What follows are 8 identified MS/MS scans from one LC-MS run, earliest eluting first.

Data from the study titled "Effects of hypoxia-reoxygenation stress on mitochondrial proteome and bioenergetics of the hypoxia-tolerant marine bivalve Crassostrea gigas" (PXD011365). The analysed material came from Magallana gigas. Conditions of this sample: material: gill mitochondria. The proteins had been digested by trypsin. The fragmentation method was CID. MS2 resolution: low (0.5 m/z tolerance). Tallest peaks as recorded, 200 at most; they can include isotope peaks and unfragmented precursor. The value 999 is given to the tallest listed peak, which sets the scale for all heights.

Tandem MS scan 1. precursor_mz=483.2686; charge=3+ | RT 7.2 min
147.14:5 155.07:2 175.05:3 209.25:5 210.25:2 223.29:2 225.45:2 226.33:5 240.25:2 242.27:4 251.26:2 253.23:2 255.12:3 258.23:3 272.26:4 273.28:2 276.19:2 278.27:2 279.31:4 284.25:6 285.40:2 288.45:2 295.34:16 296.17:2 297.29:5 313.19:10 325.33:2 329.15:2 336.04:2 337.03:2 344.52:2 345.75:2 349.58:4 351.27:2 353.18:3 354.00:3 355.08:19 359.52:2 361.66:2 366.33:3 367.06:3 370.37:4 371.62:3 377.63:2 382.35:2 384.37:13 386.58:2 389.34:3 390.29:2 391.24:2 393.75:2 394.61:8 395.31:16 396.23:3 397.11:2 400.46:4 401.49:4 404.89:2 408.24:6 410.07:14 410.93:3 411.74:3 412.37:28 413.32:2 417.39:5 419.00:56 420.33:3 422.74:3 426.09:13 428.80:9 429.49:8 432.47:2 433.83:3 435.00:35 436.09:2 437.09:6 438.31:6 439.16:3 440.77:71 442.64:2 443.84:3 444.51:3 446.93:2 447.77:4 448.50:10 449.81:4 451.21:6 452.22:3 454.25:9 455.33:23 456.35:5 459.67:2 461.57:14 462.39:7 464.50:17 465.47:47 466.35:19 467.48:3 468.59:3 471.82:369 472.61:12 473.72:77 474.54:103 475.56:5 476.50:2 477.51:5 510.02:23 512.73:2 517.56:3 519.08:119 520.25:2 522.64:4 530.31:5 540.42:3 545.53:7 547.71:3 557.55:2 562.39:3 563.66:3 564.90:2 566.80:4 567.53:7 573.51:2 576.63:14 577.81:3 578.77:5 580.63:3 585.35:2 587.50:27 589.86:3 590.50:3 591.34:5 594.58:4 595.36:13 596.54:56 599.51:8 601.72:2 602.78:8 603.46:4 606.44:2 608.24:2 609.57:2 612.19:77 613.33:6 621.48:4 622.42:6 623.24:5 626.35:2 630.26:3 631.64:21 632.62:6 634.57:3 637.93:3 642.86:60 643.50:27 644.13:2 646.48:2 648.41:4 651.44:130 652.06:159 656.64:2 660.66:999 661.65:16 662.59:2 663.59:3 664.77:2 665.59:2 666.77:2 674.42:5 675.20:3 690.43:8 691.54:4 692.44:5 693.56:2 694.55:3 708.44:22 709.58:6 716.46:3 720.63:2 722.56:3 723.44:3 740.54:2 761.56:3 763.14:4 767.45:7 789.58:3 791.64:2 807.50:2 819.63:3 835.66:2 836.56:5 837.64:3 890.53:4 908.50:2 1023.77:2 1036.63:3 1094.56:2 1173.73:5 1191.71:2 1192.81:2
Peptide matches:
#1 KPADAEKYRLEK (confidence 99%)
Mods: none; Elemental formula: C64H106N18O20; Residues whose order the peaks leave open: P2-D4, A5-E6, Y8-K12
Annotated peaks: 708.44 -> y5; 419.00 -> y6 2+; 519.08 -> y8 2+; 660.66 -> y11 2+; 440.77 -> y11 3+; 412.37 -> b4; 474.54 -> y7-H2O 2+; 510.02 -> y8-H2O 2+; 465.47 -> b5-H2O; 455.33 -> a5; 651.44 -> b11 2+ or y11-H2O 2+; 413.32 -> b4 isotope; 466.35 -> b5-H2O isotope; 709.58 -> y5 isotope

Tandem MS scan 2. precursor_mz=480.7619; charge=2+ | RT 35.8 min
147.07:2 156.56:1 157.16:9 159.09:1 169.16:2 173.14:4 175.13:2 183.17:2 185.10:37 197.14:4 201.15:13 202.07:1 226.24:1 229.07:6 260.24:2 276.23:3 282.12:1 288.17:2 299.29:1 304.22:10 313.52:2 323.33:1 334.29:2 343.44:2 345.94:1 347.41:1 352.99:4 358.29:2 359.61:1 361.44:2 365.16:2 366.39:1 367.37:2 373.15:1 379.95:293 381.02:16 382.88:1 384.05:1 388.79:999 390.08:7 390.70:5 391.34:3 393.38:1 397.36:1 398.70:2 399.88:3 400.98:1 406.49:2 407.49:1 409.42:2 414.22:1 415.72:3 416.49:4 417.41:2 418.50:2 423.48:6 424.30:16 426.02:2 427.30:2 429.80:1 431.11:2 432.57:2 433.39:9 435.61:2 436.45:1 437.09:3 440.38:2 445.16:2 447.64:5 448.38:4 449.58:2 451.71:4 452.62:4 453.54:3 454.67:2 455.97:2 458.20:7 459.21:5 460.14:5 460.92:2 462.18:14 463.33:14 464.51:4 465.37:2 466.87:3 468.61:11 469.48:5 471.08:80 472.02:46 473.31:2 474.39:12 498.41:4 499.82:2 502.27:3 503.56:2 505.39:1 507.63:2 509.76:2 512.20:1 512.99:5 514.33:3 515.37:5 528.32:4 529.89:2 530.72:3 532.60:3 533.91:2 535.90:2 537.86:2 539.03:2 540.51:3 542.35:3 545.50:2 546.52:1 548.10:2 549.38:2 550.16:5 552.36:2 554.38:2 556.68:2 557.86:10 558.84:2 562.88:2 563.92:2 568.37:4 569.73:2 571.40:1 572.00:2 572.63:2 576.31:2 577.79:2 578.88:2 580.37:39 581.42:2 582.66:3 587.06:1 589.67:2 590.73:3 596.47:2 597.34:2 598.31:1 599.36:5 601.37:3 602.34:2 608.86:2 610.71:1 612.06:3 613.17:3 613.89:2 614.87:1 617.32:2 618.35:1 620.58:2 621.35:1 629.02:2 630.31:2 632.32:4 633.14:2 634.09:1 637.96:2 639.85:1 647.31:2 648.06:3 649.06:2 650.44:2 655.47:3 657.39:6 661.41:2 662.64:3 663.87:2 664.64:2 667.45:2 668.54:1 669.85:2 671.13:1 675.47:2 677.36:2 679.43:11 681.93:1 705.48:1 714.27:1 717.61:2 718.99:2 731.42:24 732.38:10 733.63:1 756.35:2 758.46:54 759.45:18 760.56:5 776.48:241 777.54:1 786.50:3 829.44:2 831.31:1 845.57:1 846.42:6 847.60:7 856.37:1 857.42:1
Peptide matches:
#1 IAPVFEER (confidence 99%)
Mods: none; Elemental formula: C44H69N11O13; Residues whose order the peaks leave open: I1-A2, P3-V4, F5-R8
Annotated peaks: 580.37 -> y4; 776.48 -> y6; 388.79 -> y6 2+; 185.10 -> b2; 379.95 -> y6-H2O 2+; 581.42 -> y4 isotope; 777.54 -> y6 isotope

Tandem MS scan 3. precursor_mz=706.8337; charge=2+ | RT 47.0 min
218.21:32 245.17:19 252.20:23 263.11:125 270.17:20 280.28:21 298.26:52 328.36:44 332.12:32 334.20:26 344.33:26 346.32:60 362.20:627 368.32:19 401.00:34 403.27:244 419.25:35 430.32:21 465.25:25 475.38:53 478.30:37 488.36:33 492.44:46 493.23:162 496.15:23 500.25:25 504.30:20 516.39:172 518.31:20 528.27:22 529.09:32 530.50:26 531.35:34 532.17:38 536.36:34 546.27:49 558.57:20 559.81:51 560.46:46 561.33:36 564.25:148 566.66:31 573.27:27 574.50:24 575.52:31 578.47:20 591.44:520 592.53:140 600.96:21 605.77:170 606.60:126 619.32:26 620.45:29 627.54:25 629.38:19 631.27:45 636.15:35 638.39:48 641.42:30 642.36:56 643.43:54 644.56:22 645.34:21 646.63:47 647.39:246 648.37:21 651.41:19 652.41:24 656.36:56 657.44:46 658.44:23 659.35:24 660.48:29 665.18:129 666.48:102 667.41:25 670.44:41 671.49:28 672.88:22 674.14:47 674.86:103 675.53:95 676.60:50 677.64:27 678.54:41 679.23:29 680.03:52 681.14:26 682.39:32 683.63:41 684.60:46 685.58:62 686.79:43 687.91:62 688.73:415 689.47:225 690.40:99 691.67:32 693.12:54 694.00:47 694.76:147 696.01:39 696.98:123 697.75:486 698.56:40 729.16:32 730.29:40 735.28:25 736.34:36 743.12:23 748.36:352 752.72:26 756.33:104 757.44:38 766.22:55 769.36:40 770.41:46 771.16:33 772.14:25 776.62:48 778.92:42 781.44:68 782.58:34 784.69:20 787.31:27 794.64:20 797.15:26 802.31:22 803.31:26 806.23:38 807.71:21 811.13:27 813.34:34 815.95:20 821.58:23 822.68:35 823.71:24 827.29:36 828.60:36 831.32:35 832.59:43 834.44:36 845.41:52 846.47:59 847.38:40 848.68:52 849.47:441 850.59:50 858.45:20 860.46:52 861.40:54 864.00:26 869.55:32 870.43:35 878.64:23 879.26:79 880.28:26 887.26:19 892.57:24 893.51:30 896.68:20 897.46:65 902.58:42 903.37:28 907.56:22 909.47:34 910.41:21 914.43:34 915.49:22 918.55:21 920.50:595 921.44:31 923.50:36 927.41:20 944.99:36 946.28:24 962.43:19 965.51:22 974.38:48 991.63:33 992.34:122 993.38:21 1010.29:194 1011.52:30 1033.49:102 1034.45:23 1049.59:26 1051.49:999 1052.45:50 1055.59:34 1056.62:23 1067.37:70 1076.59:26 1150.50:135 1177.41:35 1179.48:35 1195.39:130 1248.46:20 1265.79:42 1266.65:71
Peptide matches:
#1 M[+15.9949]DVMATTMLGQAK (confidence 99%)
Mods: oxidation on M1; Elemental formula: C57H101N15O20S3; Residues whose order the peaks leave open: M1-D2
Annotated peaks: 218.21 -> y2; 346.32 -> y3; 403.27 -> y4; 516.39 -> y5; 647.39 -> y6; 748.36 -> y7; 849.47 -> y8; 920.50 -> y9; 1051.49 -> y10; 1150.50 -> y11; 263.11 -> b2; 362.20 -> b3; 493.23 -> b4; 564.25 -> b5; 665.18 -> b6; 897.46 -> b8; 1195.39 -> b11; 1266.65 -> b12; 629.38 -> y6-H2O; 1033.49 -> y10-H2O; 245.17 -> b2-H2O; 546.27 -> b5-H2O; 334.20 -> a3; 697.75 -> precursor-H2O 2+; 648.37 -> y6 isotope; 850.59 -> y8 isotope; 921.44 -> y9 isotope; 1052.45 -> y10 isotope

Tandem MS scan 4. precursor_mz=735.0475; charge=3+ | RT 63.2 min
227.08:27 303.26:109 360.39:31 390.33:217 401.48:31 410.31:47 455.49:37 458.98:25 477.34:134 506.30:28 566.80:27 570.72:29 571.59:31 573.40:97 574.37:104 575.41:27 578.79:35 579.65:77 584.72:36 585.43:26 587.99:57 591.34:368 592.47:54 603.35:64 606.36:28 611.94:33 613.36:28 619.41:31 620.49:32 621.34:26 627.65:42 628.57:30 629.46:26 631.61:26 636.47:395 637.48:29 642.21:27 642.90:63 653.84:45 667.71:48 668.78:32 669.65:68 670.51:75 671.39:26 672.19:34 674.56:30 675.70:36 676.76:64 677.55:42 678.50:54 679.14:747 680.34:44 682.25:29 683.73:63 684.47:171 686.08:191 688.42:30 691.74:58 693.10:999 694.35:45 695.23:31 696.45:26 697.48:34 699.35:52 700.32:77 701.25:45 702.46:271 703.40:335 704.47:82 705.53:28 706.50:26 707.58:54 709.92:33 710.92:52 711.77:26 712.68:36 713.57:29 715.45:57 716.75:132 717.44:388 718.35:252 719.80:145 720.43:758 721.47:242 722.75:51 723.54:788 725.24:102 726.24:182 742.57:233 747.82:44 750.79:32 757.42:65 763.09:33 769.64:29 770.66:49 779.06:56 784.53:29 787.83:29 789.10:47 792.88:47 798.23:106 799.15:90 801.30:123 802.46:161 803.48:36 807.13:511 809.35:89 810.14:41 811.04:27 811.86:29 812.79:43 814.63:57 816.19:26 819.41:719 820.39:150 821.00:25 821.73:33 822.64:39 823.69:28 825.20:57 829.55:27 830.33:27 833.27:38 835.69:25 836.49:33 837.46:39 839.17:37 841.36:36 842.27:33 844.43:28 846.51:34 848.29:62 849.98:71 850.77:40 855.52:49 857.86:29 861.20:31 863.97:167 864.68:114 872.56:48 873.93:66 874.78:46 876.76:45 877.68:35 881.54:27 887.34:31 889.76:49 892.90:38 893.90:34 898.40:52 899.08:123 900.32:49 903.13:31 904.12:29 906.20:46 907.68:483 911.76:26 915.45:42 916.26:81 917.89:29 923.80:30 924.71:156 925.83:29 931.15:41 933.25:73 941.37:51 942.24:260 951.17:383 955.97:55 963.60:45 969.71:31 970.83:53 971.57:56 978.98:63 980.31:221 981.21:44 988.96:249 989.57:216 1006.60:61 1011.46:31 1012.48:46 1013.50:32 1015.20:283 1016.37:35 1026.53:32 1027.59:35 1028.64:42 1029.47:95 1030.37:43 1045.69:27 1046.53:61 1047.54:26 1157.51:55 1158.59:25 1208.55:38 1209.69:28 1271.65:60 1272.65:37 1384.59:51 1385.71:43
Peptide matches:
#1 LLETEENSLKNIVENSSGAR (confidence 99%)
Mods: none; Elemental formula: C91H155N27O36; Residues whose order the peaks leave open: T4-E5, S8-L9, G18-A19
Annotated peaks: 303.26 -> y3; 390.33 -> y4; 477.34 -> y5; 591.34 -> y6; 720.43 -> y7; 819.41 -> y8; 1046.53 -> y10; 809.35 -> y15 2+; 924.71 -> y17 2+; 988.96 -> y18 2+; 715.45 -> b6; 829.55 -> b7; 1029.47 -> b9; 1271.65 -> b11; 636.47 -> b11 2+; 693.10 -> b12 2+; 742.57 -> b13 2+; 807.13 -> b14 2+; 863.97 -> b15 2+; 907.68 -> b16 2+; 951.17 -> b17 2+; 1015.20 -> b19 2+; 573.40 -> y6-H2O; 574.37 -> y6-NH3; 702.46 -> y7-H2O; 703.40 -> y7-NH3; 802.46 -> y8-NH3; 679.14 -> y13-H2O 2+; 798.23 -> b14-H2O 2+; 942.24 -> b17-H2O 2+; 575.41 -> y6-NH3 isotope; 592.47 -> y6 isotope; 704.47 -> y7-NH3 isotope; 721.47 -> y7 isotope; 803.48 -> y8-NH3 isotope; 820.39 -> y8 isotope; 1030.37 -> b9 isotope; 1047.54 -> y10 isotope; 1272.65 -> b11 isotope

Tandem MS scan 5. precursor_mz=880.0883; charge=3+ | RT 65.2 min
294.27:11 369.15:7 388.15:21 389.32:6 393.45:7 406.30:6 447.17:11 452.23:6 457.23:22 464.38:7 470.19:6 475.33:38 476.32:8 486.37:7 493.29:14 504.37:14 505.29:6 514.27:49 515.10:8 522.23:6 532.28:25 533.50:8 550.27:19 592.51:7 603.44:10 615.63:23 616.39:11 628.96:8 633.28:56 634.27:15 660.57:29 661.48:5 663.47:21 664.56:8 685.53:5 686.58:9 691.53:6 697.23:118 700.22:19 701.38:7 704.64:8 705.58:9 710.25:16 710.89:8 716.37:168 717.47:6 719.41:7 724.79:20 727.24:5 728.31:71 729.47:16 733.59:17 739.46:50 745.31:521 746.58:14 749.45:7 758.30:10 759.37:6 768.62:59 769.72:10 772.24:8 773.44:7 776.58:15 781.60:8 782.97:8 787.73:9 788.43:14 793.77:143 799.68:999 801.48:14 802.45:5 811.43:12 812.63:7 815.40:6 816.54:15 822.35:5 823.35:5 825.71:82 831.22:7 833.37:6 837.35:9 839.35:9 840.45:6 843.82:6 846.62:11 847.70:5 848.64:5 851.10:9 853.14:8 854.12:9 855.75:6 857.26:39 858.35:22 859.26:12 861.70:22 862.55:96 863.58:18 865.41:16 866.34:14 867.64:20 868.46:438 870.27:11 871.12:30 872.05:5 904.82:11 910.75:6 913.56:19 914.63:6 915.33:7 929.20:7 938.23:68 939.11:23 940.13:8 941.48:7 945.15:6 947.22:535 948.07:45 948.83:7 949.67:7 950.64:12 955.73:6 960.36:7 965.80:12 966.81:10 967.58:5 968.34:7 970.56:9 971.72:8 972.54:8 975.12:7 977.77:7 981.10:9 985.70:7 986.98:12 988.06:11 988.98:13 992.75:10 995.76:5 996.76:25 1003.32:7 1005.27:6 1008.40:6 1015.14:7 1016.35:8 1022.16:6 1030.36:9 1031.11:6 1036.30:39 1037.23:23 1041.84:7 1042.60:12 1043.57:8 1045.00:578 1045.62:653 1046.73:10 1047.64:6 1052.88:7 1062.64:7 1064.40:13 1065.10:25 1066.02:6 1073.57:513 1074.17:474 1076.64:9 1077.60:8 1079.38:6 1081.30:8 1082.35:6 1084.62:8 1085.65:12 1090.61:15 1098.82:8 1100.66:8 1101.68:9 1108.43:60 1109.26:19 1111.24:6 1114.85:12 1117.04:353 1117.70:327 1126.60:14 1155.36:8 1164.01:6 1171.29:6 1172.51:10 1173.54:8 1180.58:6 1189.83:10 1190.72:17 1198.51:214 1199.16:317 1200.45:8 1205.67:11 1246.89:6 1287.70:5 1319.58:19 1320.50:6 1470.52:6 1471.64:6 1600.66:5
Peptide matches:
#1 EIYSGPVENNSENYEHIAQAVFK (confidence 99%)
Mods: none; Elemental formula: C117H172N30O40; Protein match: Acyl-CoA dehydrogenase family member 9, mitochondrial (A0A8W8LL99); Residues whose order the peaks leave open: E1-I2, E8-N9, S11-E15, H16-I17, A18-K23
Annotated peaks: 663.47 -> y6; 457.23 -> y8 2+; 768.62 -> y13 2+; 825.71 -> y14 2+; 947.22 -> y16 2+; 996.76 -> y17 2+; 1045.00 -> y18 2+; 697.23 -> y18 3+; 1073.57 -> y19 2+; 1117.04 -> y20 2+; 745.31 -> y20 3+; 1198.51 -> y21 2+; 799.68 -> y21 3+; 388.15 -> b3-H2O; 475.33 -> b4-H2O; 532.28 -> b5-H2O; 728.31 -> b7-H2O; 857.26 -> b8-H2O; 793.77 -> y21-H2O 3+ or y21-NH3 3+; 389.32 -> b3-H2O isotope; 476.32 -> b4-H2O isotope; 664.56 -> y6 isotope; 729.47 -> b7-H2O isotope; 858.35 -> b8-H2O isotope

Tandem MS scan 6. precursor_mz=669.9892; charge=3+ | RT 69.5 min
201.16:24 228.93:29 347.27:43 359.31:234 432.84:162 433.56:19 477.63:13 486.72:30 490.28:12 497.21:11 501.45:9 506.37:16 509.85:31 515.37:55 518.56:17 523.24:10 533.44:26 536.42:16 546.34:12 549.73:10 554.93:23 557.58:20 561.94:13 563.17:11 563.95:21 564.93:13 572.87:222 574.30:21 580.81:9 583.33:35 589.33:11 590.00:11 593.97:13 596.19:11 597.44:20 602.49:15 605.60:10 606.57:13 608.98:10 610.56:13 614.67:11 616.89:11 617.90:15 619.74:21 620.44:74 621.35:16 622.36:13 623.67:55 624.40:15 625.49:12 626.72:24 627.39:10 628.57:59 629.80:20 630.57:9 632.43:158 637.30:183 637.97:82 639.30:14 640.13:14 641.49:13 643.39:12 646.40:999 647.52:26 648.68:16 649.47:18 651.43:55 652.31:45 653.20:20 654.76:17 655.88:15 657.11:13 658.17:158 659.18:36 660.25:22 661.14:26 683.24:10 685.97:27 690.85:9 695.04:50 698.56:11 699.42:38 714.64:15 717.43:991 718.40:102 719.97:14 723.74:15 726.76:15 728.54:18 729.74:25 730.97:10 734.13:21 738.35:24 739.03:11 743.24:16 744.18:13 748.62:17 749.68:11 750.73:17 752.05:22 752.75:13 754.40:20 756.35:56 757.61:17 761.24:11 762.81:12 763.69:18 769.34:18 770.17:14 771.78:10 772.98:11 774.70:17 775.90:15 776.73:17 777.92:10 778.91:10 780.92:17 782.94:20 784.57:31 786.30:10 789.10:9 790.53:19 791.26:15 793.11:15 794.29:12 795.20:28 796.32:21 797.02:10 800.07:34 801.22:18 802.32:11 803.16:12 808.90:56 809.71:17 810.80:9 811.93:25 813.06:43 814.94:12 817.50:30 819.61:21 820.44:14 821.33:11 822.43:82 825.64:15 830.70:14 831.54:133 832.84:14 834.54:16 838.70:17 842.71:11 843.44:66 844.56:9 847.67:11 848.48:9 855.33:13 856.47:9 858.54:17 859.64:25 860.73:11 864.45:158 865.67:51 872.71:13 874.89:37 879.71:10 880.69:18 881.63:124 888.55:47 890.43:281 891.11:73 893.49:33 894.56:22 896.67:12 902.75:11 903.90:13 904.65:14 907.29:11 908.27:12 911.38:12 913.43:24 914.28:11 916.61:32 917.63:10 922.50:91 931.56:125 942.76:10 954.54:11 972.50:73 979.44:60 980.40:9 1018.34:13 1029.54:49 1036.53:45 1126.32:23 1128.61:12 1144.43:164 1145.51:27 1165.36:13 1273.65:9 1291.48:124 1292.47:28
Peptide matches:
#1 DLYNHISEGDFPSWSLK (confidence 99%)
Mods: none; Elemental formula: C92H130N22O29; Residues whose order the peaks leave open: D1-L2, H5-I6
Annotated peaks: 347.27 -> y3; 533.44 -> y4; 620.44 -> y5; 717.43 -> y6; 359.31 -> y6 2+; 864.45 -> y7; 432.84 -> y7 2+; 979.44 -> y8; 1036.53 -> y9; 583.33 -> y10 2+; 752.05 -> y13 2+; 808.90 -> y14 2+; 890.43 -> y15 2+; 756.35 -> b6; 843.44 -> b7; 972.50 -> b8; 486.72 -> b8 2+; 1029.54 -> b9; 1144.43 -> b10; 572.87 -> b10 2+; 1291.48 -> b11; 646.40 -> b11 2+; 695.04 -> b12 2+; 831.54 -> b14 2+; 874.89 -> b15 2+; 931.56 -> b16 2+; 699.42 -> y6-H2O; 881.63 -> y15-H2O 2+; 637.30 -> b11-H2O 2+; 822.43 -> b14-H2O 2+; 922.50 -> b16-H2O 2+; 201.16 -> a2; 621.35 -> y5 isotope; 718.40 -> y6 isotope; 844.56 -> b7 isotope; 980.40 -> y8 isotope; 1145.51 -> b10 isotope; 1292.47 -> b11 isotope

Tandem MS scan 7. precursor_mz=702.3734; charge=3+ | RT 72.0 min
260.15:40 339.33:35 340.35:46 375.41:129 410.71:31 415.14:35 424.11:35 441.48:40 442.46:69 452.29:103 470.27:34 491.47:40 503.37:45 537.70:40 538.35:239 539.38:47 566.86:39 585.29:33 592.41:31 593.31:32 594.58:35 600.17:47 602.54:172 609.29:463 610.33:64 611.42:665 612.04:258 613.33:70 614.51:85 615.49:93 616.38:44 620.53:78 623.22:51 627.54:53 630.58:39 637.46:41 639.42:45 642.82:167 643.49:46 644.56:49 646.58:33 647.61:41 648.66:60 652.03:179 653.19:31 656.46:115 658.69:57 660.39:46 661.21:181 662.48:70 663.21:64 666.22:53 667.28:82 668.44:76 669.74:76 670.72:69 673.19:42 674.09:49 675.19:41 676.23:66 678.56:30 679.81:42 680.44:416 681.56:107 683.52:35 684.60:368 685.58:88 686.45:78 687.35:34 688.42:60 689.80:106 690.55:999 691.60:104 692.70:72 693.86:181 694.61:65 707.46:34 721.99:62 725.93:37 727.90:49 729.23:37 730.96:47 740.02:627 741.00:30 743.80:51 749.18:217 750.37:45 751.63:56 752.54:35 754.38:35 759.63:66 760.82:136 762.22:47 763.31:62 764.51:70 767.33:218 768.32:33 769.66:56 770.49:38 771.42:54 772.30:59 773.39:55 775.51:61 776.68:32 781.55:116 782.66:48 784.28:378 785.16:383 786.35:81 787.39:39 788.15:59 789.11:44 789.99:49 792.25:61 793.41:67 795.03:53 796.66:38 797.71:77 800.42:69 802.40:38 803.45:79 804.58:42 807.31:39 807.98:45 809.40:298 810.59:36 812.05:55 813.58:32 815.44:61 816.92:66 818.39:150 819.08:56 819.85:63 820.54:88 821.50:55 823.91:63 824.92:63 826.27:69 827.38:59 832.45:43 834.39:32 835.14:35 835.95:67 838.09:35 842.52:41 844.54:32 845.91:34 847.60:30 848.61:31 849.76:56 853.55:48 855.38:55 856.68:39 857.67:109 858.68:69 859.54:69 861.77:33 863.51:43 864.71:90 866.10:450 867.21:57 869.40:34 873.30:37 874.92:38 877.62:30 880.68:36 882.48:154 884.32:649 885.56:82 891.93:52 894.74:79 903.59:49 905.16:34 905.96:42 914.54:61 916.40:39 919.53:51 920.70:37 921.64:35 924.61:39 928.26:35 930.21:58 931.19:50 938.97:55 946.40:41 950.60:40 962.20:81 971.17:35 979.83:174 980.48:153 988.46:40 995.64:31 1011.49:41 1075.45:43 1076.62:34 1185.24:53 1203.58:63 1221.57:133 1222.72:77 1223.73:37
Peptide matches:
#1 EVAGLDTVVPLETTAAYDIK (confidence 99%)
Mods: none; Elemental formula: C94H153N21O33; Residues whose order the peaks leave open: E1-L5, T7-V8, P10-L11, I19-K20
Annotated peaks: 260.15 -> y2; 375.41 -> y3; 538.35 -> y4; 609.29 -> y5; 680.44 -> y6; 781.55 -> y7; 882.48 -> y8; 1011.49 -> y9; 1221.57 -> y11; 611.42 -> y11 2+; 661.21 -> y12 2+; 760.82 -> y14 2+; 818.39 -> y15 2+; 470.27 -> b5; 585.29 -> b6; 884.32 -> b9; 749.18 -> b15 2+; 784.28 -> b16 2+; 866.10 -> b17 2+; 602.54 -> y11-H2O 2+; 652.03 -> y12-H2O 2+; 809.40 -> y15-H2O 2+; 452.29 -> b5-H2O; 767.33 -> b8-H2O; 740.02 -> b15-H2O 2+; 539.38 -> y4 isotope; 610.33 -> y5 isotope; 681.56 -> y6 isotope; 768.32 -> b8-H2O isotope; 782.66 -> y7 isotope; 1222.72 -> y11 isotope

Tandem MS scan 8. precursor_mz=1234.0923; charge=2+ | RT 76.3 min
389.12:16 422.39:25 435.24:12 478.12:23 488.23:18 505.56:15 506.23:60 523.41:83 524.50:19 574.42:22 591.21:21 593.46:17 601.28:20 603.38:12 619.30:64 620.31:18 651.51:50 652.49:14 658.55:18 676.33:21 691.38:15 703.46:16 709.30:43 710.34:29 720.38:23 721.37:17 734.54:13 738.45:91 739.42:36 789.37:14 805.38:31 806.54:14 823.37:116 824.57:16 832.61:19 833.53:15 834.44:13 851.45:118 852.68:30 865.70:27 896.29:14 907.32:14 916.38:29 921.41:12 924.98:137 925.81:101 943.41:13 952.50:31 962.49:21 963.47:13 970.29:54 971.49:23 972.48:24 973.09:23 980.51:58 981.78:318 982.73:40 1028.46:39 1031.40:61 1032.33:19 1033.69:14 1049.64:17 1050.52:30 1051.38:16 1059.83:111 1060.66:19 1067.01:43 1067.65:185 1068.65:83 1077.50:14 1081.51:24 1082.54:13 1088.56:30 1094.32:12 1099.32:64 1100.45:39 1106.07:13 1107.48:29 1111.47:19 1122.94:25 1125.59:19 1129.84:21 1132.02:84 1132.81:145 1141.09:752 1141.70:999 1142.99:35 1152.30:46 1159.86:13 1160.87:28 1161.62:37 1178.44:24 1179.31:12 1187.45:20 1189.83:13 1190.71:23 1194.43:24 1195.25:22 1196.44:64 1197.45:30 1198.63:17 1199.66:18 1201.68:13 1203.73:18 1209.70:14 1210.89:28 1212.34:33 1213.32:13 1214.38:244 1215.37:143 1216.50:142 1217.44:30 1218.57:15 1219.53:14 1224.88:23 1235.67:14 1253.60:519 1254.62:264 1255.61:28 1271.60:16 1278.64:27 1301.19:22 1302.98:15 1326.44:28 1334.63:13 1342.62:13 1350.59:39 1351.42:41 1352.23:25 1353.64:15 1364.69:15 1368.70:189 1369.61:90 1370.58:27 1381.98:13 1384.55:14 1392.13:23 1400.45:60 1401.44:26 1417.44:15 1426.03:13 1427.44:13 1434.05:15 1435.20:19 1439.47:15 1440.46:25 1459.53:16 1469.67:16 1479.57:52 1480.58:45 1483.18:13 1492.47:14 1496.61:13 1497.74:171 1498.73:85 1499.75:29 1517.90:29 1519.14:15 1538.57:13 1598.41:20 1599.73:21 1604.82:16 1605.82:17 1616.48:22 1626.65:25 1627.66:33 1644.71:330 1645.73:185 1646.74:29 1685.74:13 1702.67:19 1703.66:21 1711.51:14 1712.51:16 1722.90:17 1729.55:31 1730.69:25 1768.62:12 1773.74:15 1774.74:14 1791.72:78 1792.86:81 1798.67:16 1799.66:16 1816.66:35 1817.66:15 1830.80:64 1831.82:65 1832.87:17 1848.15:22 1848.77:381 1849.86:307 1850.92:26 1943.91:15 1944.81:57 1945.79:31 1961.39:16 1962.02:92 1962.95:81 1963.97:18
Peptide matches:
#1 ADYGVIGFFEDGESELSKTFQK (confidence 99%)
Mods: none; Elemental formula: C112H163N25O38; Residues whose order the peaks leave open: A1-D2, G4-V5, G12-E13, F20-K22
Annotated peaks: 422.39 -> y3; 523.41 -> y4; 651.51 -> y5; 738.45 -> y6; 851.45 -> y7; 980.51 -> y8; 1067.65 -> y9; 1253.60 -> y11; 1368.70 -> y12; 1497.74 -> y13; 1644.71 -> y14; 1791.72 -> y15; 1848.77 -> y16; 924.98 -> y16 2+; 1962.02 -> y17; 981.78 -> y17 2+; 1059.83 -> y19 2+; 1141.09 -> y20 2+; 619.30 -> b6; 676.33 -> b7; 823.37 -> b8; 1214.38 -> b11; 1400.45 -> b13; 1816.66 -> b17; 720.38 -> y6-H2O; 962.49 -> y8-H2O; 1350.59 -> y12-H2O; 1626.65 -> y14-H2O; 1627.66 -> y14-NH3; 1830.80 -> y16-H2O; 1132.02 -> y20-H2O 2+; 805.38 -> b8-H2O; 952.50 -> b9-H2O; 1081.51 -> b10-H2O; 478.12 -> a5; 591.21 -> a6; 524.50 -> y4 isotope; 620.31 -> b6 isotope; 652.49 -> y5 isotope; 739.42 -> y6 isotope; 806.54 -> b8-H2O isotope; 1068.65 -> y9 isotope; 1082.54 -> b10-H2O isotope; 1215.37 -> b11 isotope; 1254.62 -> y11 isotope; 1369.61 -> y12 isotope; 1401.44 -> b13 isotope; 1498.73 -> y13 isotope; 1645.73 -> y14 isotope; 1792.86 -> y15 isotope; 1817.66 -> b17 isotope; 1849.86 -> y16 isotope; 1962.95 -> y17 isotope